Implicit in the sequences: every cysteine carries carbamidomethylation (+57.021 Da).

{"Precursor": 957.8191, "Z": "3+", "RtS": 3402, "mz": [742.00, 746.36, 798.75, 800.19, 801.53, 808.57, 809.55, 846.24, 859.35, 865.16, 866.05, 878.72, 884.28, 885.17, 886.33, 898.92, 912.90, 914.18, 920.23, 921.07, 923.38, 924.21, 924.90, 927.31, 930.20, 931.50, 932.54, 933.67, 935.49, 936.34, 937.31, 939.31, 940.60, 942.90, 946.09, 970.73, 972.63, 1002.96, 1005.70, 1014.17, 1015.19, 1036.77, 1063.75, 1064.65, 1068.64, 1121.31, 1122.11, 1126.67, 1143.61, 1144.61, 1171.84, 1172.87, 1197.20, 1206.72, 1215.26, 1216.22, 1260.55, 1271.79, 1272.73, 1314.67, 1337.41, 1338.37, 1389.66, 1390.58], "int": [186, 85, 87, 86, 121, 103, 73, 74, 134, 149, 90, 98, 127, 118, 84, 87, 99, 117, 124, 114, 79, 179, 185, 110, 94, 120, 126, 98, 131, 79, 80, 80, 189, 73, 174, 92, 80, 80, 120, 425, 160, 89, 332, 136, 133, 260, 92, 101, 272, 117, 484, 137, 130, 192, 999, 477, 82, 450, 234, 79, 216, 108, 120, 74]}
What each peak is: b7 (746.36) | b15++ (808.57) | y8 (859.35) | b16++ (865.16) | y17++ (920.23) | b9 (932.54) | y18++ (970.73) | y9 (972.63) | y19++ (1014.17) | y20++ (1063.75) | y21++ (1121.31) | y11 (1143.61) | y11 isotope (1144.61) | y22++ (1171.84) | y23++ (1215.26) | b12 (1260.55) | y24++ (1271.79) | b25++ (1314.67) | y25++ (1337.41) | b13 (1389.66) | b13 isotope (1390.58)
Suggested sequence: TPMLSTDVSTAREPEIGNLNVSDVTPK (confidence 0.99)
Chemical formula: C121H203N33O45S
Calculated mass: 2870.4332 Da
Error: +0.8 ppm
Bond coverage: 16 of 26
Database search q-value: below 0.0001
Protein match: Tenascin (Tnc, Q80YX1)
Residues: 1335-1361
Organism: Mus musculus

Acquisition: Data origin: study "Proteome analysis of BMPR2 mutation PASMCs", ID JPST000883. Source species: Mus musculus. Recorded for this sample: material: pulmonary artery smooth muscle cells; genotype: BMPR2 mutant, PERK conditional knockout; treatment: hypoxia. Proteins were subjected to digestion with trypsin. The spectra were recorded on Orbitrap Fusion ETD. Fragments were measured at unit resolution, so match them within 0.5 m/z.